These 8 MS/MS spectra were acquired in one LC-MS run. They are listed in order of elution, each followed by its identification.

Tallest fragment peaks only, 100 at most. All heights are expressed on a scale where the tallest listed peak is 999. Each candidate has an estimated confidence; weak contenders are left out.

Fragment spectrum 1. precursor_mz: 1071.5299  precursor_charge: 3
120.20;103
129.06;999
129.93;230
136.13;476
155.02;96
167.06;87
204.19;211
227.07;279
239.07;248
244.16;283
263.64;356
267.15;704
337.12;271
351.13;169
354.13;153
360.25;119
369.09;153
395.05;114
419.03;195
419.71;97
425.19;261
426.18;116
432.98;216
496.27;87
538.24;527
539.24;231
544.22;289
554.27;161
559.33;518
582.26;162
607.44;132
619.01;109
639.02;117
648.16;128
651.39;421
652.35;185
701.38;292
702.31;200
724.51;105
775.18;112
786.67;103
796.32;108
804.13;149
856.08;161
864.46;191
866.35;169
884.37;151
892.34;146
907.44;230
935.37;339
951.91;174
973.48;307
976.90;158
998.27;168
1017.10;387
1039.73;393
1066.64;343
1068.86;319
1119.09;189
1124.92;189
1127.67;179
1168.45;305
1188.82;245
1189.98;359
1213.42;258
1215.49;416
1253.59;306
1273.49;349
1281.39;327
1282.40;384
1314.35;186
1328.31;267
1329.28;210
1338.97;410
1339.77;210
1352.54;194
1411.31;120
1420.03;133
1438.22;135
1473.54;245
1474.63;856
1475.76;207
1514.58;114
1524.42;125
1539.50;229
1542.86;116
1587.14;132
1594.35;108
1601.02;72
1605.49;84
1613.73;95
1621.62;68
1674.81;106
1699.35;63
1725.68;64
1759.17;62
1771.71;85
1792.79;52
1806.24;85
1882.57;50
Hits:
  HESAILGSGTIDLFDDAKESEIGHMPTTIK (high)
Theoretical neutral mass: 3211.5707 Da
Observed mass: 3211.568 Da
Fragment matches: F immonium (120.20); y1-H2O (129.06); a2 (239.07); b2 (267.15); b3 (354.13); b4 (425.19); b5 (538.24); b5 isotope (539.24); y5 (559.33); y11++ (607.44); b13++ (648.16); b6 (651.39); b6 isotope (652.35); b23+++ (796.32); y8 (884.37); b11 (1066.64); y24++ (1281.39)

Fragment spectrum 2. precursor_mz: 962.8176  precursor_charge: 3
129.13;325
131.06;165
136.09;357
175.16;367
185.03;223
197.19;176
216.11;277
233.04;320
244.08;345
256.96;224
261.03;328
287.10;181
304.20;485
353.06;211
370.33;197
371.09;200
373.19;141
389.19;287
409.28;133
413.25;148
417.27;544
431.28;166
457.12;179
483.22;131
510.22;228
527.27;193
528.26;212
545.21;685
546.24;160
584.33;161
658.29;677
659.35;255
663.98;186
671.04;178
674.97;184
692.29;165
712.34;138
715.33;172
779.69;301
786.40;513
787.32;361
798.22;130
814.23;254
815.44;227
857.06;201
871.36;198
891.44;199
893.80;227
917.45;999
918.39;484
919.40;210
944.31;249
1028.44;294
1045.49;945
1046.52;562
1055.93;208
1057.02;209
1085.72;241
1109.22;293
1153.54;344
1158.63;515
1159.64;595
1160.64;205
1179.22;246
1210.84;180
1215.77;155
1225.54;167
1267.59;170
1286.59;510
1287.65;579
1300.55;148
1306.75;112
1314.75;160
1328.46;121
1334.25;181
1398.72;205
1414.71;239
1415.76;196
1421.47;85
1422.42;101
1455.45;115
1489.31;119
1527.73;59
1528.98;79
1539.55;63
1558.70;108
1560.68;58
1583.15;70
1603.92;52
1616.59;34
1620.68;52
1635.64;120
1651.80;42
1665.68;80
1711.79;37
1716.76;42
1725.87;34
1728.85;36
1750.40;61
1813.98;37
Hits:
  STGGQLNSSGPSASQLQQLQMQLQLER (very high)
Theoretical neutral mass: 2885.4301 Da
Observed mass: 2885.431 Da
Fragment matches: y1 (175.16); y2-NH3 (287.10); y2 (304.20); b5-H2O (413.25); y3 (417.27); b5 (431.28); y4-H2O or b6-NH3 (527.27); y4-NH3 (528.26); y4 (545.21); y4 isotope (546.24); y5 or b7 (658.29); y6 (786.40); b10-H2O (871.36); y7 (917.45); y7 isotope (918.39); y8-NH3 or y18++ (1028.44); y8 (1045.49); y8 isotope (1046.52); y9 (1158.63); y10 (1286.59); y11 (1414.71); y11 isotope (1415.76); y12 (1527.73); b18-NH3 (1711.79); y14-NH3 (1725.87); b18 (1728.85); y15 (1813.98)

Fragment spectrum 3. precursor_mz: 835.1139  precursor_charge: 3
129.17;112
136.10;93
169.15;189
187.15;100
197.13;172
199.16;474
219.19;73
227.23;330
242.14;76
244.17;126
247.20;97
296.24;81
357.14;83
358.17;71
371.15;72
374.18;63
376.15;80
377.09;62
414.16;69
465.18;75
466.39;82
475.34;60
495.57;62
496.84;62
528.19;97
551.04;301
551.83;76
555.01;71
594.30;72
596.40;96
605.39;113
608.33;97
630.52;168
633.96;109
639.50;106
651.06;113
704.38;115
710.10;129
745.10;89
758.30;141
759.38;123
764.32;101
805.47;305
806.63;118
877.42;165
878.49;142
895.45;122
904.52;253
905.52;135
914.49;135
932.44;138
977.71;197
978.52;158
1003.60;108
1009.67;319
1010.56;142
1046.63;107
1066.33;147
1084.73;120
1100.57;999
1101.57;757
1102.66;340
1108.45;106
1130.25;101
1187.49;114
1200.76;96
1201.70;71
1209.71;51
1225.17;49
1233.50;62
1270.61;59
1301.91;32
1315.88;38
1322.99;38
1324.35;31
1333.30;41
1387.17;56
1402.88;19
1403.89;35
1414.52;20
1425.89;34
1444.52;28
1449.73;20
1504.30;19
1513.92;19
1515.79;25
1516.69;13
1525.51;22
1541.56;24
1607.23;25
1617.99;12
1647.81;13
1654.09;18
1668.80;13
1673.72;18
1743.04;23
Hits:
  LLEGDSFDLQDAVPVVTTQTVKK (very high)
Theoretical neutral mass: 2502.3217 Da
Observed mass: 2502.320 Da
Fragment matches: a2 (199.16); b2 (227.23); y3 (374.18); y4 (475.34); b5 (528.19); y10++ (551.04); b11-H2O++ (608.33); y17+++ (630.52); y6 (704.38); y7 (805.47); y7 isotope (806.63); b8 (877.42); y8 (904.52); y8 isotope (905.52); y9 (1003.60); y10 (1100.57); y10 isotope (1101.57); y21-H2O++ (1130.25); b11 (1233.50); y14 (1513.92)

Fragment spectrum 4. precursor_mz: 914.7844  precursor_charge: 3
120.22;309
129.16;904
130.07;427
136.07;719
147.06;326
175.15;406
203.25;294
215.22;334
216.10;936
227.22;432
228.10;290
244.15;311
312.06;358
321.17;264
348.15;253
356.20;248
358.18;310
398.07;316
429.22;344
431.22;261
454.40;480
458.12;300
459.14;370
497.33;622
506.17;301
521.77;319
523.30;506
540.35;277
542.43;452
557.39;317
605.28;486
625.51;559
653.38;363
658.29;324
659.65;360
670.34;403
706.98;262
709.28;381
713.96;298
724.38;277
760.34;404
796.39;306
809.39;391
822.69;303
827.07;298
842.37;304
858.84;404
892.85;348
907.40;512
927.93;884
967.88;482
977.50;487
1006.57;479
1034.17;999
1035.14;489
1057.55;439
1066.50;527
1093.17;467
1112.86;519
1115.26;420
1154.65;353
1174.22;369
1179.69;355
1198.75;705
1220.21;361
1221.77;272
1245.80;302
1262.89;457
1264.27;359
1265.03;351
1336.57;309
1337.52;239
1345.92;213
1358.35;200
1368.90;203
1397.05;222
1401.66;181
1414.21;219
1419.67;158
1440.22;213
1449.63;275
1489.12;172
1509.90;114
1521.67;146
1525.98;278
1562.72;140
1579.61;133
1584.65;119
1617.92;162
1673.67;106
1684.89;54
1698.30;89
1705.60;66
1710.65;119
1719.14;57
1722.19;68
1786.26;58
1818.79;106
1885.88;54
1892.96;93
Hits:
  SQMESILVNGYALNCIVGSQSMNKR (very high)
Theoretical neutral mass: 2741.3299 Da
Observed mass: 2741.331 Da
Fragment matches: Y immonium (136.07); y1 (175.15); b2 (216.10); y8++ (454.40); b6-H2O (658.29); y15++ (842.37); y8 (907.40); y17++ (927.93); y18++ (977.50); y9 (1006.57); y19++ (1034.17); b22-H2O++ (1154.65); y22++ (1198.75); y23++ (1264.27); y12 (1336.57); y12 isotope (1337.52); y13 (1449.63); b18 (1892.96)

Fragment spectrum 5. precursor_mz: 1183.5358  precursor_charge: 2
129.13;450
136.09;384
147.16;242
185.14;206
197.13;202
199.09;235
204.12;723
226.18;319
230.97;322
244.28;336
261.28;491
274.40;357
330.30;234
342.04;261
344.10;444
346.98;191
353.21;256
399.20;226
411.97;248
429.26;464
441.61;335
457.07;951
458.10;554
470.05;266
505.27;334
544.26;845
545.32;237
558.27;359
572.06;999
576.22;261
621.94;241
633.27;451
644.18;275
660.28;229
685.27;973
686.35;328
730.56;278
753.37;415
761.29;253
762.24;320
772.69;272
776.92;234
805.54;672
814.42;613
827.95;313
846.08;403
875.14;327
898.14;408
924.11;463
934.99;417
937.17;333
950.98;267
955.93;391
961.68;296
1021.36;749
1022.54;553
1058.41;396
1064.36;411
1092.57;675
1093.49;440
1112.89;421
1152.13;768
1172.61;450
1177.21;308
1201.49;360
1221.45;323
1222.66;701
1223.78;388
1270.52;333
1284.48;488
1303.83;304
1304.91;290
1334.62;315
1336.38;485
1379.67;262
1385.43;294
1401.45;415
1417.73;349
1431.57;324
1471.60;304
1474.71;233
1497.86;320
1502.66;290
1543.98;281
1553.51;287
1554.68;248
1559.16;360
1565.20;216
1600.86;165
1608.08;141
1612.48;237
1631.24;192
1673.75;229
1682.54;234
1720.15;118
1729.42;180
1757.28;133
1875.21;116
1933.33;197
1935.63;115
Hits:
  [+42.0106]-ADDIDIEAM[+15.9949]LEAPYQKDENK (very high)
Theoretical neutral mass: 2365.0631 Da
Observed mass: 2365.057 Da
Fragment matches: y1-H2O (129.13); Y immonium (136.09); y1 (147.16); y2 (261.28); b3 (344.10); b4 (457.07); y4 (505.27); b5 (572.06); y5 (633.27); b6 (685.27); b6 isotope (686.35); y6 (761.29); y13++ (776.92); b7 (814.42); y15++ (898.14); y8 (1021.36); y8 isotope (1022.54); y9 (1092.57); y9 isotope (1093.49); y10 (1221.45); y11 (1334.62)

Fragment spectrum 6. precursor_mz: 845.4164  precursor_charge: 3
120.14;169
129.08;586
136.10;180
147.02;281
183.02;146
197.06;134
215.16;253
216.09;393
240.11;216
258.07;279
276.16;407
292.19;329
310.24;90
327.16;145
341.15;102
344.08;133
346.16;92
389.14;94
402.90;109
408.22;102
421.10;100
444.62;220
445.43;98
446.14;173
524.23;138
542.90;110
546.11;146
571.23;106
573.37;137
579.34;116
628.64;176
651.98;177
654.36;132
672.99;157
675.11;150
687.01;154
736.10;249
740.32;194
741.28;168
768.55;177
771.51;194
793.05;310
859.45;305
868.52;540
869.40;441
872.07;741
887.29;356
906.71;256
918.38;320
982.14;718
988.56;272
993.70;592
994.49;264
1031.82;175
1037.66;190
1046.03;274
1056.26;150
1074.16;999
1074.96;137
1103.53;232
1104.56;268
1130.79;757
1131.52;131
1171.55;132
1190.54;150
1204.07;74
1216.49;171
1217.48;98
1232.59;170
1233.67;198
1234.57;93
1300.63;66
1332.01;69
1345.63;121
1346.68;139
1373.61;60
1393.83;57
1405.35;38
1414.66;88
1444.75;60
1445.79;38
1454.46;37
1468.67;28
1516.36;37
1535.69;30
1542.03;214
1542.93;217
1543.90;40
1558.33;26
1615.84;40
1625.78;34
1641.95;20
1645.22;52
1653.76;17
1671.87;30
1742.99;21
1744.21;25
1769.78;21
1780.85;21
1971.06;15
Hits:
  EQYKPDMTPVLECIFSHAQVAK (very high)
Theoretical neutral mass: 2533.2345 Da
Observed mass: 2533.227 Da
Fragment matches: F immonium (120.14); y1-H2O (129.08); Y immonium (136.10); y1 (147.02); b2-H2O (240.11); b2 (258.07); y6++ (327.16); b3 (421.10); b9++ (546.11); b11++ (651.98); y7 (740.32); y14++ (771.51); y8 or y16++ (887.29); y18++ (993.70); y10 (1103.53); b10-H2O (1171.55); y11 (1232.59); y12 (1345.63); y13 (1444.75); y13 isotope (1445.79); y14 (1542.03); y14 isotope (1542.93); y15-NH3 (1625.78)

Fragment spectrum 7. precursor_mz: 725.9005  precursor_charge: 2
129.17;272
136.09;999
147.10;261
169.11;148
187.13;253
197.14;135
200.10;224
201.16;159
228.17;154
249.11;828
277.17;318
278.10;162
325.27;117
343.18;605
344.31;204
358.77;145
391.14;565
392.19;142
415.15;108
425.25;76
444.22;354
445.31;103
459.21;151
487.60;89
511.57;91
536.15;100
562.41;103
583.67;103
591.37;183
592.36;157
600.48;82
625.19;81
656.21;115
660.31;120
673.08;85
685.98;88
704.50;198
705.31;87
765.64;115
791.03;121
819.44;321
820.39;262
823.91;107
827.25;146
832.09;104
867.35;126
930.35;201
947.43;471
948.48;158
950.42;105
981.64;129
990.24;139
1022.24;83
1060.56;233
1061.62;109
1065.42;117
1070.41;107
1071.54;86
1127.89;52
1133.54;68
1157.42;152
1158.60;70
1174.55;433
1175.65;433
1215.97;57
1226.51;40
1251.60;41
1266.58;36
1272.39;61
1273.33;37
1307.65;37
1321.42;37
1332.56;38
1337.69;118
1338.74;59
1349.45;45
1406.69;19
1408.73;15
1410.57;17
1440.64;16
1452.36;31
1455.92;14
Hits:
  LYNLQDLFTPVK (very high)
Theoretical neutral mass: 1449.7868 Da
Observed mass: 1449.786 Da
Fragment matches: Y immonium (136.09); y1 (147.10); y2-H2O (228.17); a2 (249.11); b2 (277.17); y3-H2O (325.27); y3 (343.18); b3 (391.14); b3 isotope (392.19); y4 (444.22); y4 isotope (445.31); y5 (591.37); y6 (704.50); y6 isotope (705.31); y7 (819.44); y8 (947.43); y8 isotope (948.48); y9 (1060.56); y9 isotope (1061.62); y10 (1174.55); y11 (1337.69); y11 isotope (1338.74)

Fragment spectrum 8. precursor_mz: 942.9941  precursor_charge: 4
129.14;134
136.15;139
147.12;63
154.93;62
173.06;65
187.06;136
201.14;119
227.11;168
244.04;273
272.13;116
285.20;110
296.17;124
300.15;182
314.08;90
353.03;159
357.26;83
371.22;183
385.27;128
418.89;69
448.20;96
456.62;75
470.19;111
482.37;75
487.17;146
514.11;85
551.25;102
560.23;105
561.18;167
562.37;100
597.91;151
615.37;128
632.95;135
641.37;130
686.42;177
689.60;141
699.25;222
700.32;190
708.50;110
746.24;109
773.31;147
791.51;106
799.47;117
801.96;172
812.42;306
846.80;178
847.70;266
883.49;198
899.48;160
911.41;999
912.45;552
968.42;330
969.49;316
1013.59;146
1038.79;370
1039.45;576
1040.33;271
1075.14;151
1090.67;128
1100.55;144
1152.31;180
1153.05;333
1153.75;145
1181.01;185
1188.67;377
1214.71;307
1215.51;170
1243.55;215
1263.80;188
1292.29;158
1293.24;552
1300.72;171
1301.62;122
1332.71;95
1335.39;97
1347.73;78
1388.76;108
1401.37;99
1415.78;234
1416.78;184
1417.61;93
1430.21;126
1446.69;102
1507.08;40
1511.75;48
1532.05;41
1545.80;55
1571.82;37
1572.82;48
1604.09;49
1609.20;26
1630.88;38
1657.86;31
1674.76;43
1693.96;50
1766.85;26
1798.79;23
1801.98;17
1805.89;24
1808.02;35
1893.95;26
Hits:
  RLNEGELVGPESLANIGDVLFTGTADGQILKIEDGK (very high)
Theoretical neutral mass: 3767.9581 Da
Observed mass: 3767.947 Da
Fragment matches: a1 or y1-H2O (129.14); y1 (147.12); y2-NH3 (187.06); y4 (448.20); y5 (561.18); b11++ (597.91); b12++ (641.37); b6 (699.25); y15++ (773.31); b7 (812.42); b16++ or y16++ (846.80); a8 (883.49); b8 (911.41); b8 isotope (912.45); b9 (968.42); y20++ or b20++ (1038.79); y10 (1100.55); y22++ (1153.05); b26++ (1335.39); y27++ (1401.37); y28++ (1430.21); y15 (1545.80); y17 (1805.89)

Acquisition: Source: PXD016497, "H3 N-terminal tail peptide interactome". Species sampled: Xenopus laevis. The study asks why the histone variant H3.3, and in particular its serine 31, is required for Xenopus gastrulation. Biotinylated H3.3 N-terminal tail peptides (wild type, S31A, phospho-mimic S31D) were used as baits in pull-downs from interphase or mitotic Xenopus egg extracts to identify proteins attracted or repelled by the S31 change. The sample: material: egg extract; extract: biotinylated H3.3 N-terminal tail peptide pull-down, streptavidin beads. Digest: trypsin. These are HCD spectra acquired on Orbitrap Fusion. Expect fragment mass errors of up to 0.5 m/z.